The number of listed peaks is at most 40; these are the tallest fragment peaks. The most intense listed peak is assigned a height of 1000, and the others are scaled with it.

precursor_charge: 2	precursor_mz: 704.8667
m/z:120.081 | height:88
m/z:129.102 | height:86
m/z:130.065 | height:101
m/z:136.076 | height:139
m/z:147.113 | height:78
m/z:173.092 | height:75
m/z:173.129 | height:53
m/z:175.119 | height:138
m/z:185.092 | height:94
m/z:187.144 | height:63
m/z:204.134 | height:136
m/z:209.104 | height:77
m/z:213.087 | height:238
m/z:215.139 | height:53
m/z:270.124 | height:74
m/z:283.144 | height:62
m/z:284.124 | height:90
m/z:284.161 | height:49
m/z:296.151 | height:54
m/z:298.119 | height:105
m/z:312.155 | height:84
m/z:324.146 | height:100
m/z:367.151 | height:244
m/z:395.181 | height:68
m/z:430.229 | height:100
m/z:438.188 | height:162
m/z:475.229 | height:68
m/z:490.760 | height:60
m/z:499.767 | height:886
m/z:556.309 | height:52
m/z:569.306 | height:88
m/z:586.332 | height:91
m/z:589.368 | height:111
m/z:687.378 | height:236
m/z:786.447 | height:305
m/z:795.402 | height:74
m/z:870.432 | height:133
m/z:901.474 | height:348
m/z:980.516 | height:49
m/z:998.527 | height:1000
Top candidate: [Gln->pyro-Glu]-QWLPDVTRPEGK - 0.99
Modified residues: cyclisation to pyroglutamate on the N-terminus
Chemical formula: C64H97N17O19
Error: +3.0 ppm
Backbone bonds with an ion: 9 of 11
Protein: Histone-binding protein RBBP4 (RBBP4, Q09028)
Order not fixed by the main ion series: Q1-W2, P9-E10
Annotation:
998.527: y(9)
499.767: y(9)^2
901.474: y(8)
786.447: y(7)
213.087: PD internal
687.378: y(6)
204.134: y(2)
298.119: b(2)
430.229: y(4)
185.092: PD-28 internal
586.332: y(5)
284.124: PEG internal
569.306: y(5)-17
129.102: y(1)-18
312.155: PDV internal
147.113: y(1)
270.124: a(2)
490.760: y(9)-18^2
556.309: y(10)^2
980.516: y(9)-18

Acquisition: Species sampled: Homo sapiens. Conditions of this sample: clinical group: histologically normal; time: adult; material: monocytes; extract: basic reversed-phase peptide fractionation; method: basic reversed-phase fractionation, LTQ Orbitrap Elite; fraction: 14. How were the ions fragmented? By HCD.